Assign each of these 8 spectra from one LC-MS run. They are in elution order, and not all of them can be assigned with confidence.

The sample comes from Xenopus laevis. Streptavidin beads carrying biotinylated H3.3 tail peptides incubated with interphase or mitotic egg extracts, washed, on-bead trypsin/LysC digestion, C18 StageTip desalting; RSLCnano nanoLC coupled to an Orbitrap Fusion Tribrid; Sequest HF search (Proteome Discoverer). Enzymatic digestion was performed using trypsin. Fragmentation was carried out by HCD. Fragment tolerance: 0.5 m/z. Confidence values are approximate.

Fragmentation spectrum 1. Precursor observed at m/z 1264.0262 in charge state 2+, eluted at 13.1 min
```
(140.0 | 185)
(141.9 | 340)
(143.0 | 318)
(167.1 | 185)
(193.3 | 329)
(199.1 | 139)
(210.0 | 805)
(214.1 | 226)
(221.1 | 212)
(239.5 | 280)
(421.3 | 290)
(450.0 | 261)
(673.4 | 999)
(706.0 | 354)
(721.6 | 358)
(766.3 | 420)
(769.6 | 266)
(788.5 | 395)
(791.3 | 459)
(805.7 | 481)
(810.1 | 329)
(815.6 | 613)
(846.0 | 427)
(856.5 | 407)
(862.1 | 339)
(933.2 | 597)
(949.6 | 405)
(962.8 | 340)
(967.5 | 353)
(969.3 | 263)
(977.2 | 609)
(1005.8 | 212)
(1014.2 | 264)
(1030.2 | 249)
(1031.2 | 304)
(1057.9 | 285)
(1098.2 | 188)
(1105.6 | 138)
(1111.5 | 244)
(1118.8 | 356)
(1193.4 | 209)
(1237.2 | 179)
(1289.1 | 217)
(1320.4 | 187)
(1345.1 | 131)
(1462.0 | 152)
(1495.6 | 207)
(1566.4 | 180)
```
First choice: no peptide assigned

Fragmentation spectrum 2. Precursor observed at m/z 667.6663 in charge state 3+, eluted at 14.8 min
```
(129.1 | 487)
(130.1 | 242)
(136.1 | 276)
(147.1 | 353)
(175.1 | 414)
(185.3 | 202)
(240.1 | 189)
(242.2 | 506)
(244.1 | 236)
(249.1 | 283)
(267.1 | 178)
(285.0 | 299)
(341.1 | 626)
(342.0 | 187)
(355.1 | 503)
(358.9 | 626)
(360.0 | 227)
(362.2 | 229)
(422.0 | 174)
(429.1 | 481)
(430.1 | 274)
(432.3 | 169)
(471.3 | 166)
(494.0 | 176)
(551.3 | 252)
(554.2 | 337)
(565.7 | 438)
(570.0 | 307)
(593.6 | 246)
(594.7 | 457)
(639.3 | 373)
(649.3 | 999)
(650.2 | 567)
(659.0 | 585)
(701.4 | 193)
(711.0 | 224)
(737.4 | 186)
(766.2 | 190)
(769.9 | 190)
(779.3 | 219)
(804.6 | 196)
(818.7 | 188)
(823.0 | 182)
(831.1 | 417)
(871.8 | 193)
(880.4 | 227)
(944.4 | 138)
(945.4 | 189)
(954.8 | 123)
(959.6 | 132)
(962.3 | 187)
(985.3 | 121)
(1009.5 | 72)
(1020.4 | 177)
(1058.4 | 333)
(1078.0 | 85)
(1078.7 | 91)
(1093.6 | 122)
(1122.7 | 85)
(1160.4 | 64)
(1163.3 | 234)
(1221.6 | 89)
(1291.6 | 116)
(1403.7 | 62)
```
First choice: no confident match

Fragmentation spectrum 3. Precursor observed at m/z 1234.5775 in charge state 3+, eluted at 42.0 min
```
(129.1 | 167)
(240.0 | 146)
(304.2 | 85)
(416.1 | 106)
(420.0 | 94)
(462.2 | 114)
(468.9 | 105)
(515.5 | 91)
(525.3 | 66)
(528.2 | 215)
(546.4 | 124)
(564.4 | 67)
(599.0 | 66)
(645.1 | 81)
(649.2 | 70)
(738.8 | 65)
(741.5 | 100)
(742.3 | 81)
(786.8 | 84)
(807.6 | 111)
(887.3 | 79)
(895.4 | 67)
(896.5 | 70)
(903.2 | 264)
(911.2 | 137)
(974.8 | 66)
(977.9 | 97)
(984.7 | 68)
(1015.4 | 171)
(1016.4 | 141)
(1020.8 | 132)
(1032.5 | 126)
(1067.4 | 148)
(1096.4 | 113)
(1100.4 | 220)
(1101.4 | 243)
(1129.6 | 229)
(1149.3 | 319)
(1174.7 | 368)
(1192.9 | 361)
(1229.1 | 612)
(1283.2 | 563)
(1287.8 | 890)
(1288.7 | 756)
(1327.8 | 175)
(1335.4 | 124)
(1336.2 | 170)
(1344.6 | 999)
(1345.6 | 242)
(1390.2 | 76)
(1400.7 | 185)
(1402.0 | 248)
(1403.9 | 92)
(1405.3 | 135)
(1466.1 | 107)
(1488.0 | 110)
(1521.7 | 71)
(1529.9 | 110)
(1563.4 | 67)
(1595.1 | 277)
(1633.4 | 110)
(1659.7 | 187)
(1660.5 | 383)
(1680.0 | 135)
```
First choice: KEKEEEELLPESERPEMLSEQEHMSISGSSAR (prob. 0.90)
Ion assignments: y4 420.0; y6 564.4; y9 895.4; y10 1032.5; y21++ 1174.7; y23++ 1287.8; y24++ 1344.6; y24+++ 896.5; y27++ 1529.9; y30+++ 1149.3; b4 515.5; y6-H2O 546.4; b2-H2O 240.0; b8 or y10-NH3 1015.4; y24-H2O++ or b22++ 1335.4; y25++ or y13-H2O 1400.7

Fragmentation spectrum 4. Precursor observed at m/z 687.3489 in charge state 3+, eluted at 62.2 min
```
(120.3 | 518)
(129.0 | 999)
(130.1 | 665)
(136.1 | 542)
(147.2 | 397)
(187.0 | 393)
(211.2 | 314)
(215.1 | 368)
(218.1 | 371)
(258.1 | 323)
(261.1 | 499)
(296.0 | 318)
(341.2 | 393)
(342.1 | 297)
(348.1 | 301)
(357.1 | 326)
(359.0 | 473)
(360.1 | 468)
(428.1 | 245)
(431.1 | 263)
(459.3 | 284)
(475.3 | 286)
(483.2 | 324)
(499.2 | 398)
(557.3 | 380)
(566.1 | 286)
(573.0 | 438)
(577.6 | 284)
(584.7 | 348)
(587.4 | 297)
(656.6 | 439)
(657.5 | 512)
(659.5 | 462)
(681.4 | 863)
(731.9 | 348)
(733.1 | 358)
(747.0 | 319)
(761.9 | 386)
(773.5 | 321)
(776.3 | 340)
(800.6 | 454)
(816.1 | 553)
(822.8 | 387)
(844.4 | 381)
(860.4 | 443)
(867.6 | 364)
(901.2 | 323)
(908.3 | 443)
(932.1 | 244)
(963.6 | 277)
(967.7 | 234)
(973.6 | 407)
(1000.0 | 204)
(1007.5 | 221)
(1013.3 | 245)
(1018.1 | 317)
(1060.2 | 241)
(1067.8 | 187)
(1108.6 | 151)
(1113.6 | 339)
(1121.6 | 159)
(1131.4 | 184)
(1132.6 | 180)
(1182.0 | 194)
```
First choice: unassigned

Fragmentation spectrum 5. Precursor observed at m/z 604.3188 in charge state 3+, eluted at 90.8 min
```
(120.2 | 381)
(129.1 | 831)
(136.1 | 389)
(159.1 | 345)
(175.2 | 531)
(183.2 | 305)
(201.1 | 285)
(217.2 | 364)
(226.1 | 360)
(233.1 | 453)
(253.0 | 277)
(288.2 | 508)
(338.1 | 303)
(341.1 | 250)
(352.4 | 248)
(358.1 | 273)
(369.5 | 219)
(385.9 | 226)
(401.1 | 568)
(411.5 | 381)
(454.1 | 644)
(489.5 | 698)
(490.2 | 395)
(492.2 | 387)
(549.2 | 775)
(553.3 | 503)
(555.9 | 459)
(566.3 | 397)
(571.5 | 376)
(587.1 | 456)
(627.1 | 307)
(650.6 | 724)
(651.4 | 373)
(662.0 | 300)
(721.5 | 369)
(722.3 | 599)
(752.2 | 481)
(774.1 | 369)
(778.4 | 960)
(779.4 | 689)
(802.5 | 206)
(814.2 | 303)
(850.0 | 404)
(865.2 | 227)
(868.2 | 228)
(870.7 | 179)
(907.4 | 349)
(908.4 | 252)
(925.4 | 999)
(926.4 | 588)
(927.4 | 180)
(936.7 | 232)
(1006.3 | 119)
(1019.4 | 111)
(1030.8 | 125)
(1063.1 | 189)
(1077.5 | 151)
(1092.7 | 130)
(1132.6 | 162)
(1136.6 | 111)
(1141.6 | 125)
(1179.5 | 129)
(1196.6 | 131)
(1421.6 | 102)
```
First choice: no reliable match

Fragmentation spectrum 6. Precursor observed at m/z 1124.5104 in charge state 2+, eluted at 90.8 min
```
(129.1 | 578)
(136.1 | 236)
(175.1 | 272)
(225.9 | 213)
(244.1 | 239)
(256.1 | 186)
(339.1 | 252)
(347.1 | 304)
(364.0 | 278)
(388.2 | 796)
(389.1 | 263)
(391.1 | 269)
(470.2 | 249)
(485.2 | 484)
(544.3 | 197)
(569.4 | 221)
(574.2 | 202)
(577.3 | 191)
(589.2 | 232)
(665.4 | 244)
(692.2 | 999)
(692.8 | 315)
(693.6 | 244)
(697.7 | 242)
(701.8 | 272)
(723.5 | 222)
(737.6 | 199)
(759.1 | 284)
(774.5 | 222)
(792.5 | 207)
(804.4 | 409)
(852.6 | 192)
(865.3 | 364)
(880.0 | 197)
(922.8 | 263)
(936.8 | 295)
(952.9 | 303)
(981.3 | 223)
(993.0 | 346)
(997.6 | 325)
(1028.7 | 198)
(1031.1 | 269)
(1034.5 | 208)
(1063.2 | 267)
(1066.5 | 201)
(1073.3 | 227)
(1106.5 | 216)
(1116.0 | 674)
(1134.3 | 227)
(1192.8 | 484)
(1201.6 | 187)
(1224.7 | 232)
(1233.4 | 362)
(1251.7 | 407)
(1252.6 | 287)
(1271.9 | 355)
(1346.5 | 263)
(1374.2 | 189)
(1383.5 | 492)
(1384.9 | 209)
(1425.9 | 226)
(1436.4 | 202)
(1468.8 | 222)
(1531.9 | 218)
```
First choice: none found

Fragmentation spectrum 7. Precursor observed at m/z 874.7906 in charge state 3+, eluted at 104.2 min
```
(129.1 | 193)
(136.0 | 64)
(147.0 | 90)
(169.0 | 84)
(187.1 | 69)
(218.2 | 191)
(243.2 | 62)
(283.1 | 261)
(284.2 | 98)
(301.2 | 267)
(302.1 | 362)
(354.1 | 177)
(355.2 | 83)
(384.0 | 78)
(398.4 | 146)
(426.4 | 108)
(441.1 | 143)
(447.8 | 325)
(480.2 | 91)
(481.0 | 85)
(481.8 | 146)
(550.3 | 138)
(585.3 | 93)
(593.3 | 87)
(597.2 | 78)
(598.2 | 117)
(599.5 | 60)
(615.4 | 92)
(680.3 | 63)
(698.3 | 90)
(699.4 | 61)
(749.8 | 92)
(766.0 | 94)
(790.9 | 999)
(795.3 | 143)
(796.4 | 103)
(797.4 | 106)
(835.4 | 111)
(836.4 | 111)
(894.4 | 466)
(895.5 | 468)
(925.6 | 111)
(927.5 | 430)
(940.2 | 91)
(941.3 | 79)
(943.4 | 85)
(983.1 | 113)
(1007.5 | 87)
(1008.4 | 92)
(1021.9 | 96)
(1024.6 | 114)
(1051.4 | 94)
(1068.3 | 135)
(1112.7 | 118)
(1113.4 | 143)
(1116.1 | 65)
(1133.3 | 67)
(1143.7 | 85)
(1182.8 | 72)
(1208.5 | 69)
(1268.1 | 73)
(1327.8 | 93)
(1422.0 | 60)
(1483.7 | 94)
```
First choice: none found

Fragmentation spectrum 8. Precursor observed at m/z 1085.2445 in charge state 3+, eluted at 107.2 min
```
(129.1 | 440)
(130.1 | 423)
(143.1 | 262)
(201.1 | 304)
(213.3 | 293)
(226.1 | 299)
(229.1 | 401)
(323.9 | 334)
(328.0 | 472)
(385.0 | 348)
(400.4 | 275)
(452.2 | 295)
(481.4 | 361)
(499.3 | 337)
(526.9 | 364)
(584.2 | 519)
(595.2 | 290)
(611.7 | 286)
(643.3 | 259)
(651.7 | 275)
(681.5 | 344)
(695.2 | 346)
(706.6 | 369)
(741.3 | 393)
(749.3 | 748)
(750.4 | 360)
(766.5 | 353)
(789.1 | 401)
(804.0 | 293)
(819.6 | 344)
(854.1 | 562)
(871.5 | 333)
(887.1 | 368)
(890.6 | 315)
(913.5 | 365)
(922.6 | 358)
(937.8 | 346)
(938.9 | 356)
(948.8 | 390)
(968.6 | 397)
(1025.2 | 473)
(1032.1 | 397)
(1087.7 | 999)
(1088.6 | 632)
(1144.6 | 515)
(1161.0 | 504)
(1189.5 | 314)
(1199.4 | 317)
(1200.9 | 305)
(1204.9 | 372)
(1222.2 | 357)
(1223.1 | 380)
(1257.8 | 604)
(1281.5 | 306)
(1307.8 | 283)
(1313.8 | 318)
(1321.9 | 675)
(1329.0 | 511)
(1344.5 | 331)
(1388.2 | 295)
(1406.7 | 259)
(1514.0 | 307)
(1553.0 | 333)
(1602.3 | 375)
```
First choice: MPVGNIEINSENLAELQNSLPKIPSLASFK (prob. 0.90)
Ion assignments: y4 452.2; y7 749.3; y10 1087.7; y24++ 1321.9; b2 229.1; b3 328.0; b4 385.0; b5 499.3; b7 741.3; b9 968.6; y1-H2O 129.1; b6-NH3 595.2; a2 201.1; y22++ or y11 1200.9; y7 isotope 750.4; y10 isotope 1088.6